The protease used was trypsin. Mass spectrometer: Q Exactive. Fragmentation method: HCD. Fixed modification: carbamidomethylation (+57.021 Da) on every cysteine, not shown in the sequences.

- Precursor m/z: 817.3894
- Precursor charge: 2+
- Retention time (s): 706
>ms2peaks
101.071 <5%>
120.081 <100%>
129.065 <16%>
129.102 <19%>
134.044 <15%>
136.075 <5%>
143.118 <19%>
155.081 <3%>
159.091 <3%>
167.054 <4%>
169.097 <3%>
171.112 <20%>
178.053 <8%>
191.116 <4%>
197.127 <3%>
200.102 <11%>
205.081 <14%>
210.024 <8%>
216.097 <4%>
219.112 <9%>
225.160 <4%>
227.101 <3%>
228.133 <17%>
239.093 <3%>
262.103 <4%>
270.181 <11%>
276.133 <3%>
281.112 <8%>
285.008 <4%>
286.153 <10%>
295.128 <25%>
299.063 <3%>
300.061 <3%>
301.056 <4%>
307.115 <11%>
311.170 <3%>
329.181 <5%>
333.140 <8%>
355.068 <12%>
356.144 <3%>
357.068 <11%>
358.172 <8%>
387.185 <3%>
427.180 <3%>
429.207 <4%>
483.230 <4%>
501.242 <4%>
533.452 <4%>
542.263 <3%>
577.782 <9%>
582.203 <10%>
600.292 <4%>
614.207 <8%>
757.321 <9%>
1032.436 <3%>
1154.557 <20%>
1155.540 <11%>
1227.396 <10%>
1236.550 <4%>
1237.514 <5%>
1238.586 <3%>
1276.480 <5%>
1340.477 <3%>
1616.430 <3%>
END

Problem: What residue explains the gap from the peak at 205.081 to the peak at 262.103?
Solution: Subtraction gives 57.022, which matches the residue mass of glycine (G) (57.021).

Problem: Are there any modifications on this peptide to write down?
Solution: Modifications to report: none.

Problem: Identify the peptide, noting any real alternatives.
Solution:
* GIVQSDKPEEAFAGAD - secure, 99%

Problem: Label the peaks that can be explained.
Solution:
ion	m/z
imm. F	120.081
b2	171.112
b11	1154.557
a2	143.118
int(VQ)	228.133
int(AG)	129.065
y1	134.044
y2	205.081
b3	270.181
int(AGA)	200.102
int(AF)	219.112
b11^2	577.782
y4	333.140
imm. Q	101.071
b6	600.292
y3	262.103
int(QS)	216.097
int(AF-CO)	191.116
int(PEEA)	427.180
int(FAG)	276.133
int(PEE)	356.144
b10^2	542.263
int(PE)	227.101

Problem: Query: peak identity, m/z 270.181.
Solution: That's b3 at m/z 270.181, in other words the first 3 residues (GIV), charge 1+.